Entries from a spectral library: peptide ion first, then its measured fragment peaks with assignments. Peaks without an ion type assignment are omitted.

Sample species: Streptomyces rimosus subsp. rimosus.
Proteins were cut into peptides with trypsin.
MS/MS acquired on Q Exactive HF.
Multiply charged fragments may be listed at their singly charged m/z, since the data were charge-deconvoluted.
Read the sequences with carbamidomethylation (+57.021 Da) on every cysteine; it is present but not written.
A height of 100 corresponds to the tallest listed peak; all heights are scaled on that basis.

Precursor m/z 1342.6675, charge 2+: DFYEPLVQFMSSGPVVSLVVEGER
1820.925 100 <y17>
1692.864 92 <y16>
1414.756 76 <y14>
1545.796 63 <y15>
1240.694 59 <y12>
1327.728 40 <y13>
1183.670 38 <y11>
1803.903 37 <y17-NH3>
888.480 35 <y8>
2130.142 25 <y20>
211.145 22 <int(PL)>
589.296 21 <y5>
263.104 20 <b2>
438.273 19 <int(PLVQ)>
361.184 18 <y3>
310.213 17 <int(PLV)>
864.415 16 <b7>
426.166 15 <b3>
1920.001 15 <y18>
293.114 15 <int(YE)>
490.226 15 <y4>
987.549 14 <y9>
688.368 14 <y6>
555.209 13 <b4>
585.343 10 <int(PLVQF)>
765.347 10 <b6>
1139.544 9 <b9>
390.167 9 <int(YEP)>
652.264 8 <b5>
235.108 7 <a2>
992.478 6 <b8>
801.453 6 <y7>
716.382 6 <int(PLVQFM)>
2033.098 5 <y19>
228.135 4 <int(VQ)>
Confidence: 0.99

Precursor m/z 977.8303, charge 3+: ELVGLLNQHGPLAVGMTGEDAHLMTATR
1490.675 100 <y14>
2590.283 86 <y25>
1302.612 69 <y12>
579.290 65 <y5>
1201.566 64 <y11>
215.140 51 <a2>
243.134 51 <b2>
829.438 50 <y7>
692.378 45 <y6>
2689.357 43 <y26>
2420.185 43 <y23>
900.473 42 <y8>
2065.000 42 <y20>
2307.100 35 <y22>
561.276 32 <y5-H2O>
1589.741 28 <y15>
1015.498 27 <y9>
211.145 27 <int(PL)>
964.479 26 <y19++>
1144.545 20 <y10>
268.166 16 <int(GPL)>
972.164 16 <prec-NH3+++>
1927.932 15 <y19>
448.252 13 <y4>
1870.930 13 <y18>
399.223 12 <b4>
381.213 12 <b4-H2O>
Confidence: 0.99

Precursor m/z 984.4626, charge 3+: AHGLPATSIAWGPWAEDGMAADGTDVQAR
932.446 100 <y9>
1003.482 99 <y10>
746.382 89 <y7>
861.411 70 <y8>
919.504 62 <b10>
1191.543 55 <y12>
1162.606 52 <b12>
1105.581 52 <b11>
1306.575 48 <y13>
473.286 33 <y4>
379.210 30 <b4>
458.240 28 <int(SIAW)>
1435.608 27 <y14>
848.469 21 <b9>
266.126 21 <b3>
735.376 20 <b8>
1506.642 19 <y15>
211.145 18 <int(LP)>
1846.792 16 <y18>
374.215 12 <y3>
717.368 12 <b8-H2O>
656.267 11 <int(PWAEDG)>
830.456 11 <b9-H2O>
209.103 11 <b2>
588.308 11 <y5>
Confidence: 0.99